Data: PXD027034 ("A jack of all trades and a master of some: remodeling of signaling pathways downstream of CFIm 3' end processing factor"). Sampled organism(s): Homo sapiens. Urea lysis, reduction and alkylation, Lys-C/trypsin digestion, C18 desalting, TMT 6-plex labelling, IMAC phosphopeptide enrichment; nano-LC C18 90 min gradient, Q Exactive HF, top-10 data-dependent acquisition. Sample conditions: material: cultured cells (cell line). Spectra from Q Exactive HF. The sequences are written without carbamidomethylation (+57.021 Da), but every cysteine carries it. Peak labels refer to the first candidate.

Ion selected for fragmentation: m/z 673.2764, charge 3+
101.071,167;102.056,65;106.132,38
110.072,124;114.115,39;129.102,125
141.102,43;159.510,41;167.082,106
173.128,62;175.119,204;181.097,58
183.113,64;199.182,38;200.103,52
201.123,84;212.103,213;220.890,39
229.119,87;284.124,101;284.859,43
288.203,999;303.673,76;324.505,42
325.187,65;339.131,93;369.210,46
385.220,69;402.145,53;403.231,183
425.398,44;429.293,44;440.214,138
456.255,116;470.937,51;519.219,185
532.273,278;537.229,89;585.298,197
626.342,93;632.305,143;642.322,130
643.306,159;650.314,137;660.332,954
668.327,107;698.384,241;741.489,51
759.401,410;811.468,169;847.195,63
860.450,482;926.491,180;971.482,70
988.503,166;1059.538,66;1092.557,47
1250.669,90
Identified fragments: none
Rank 1: unassigned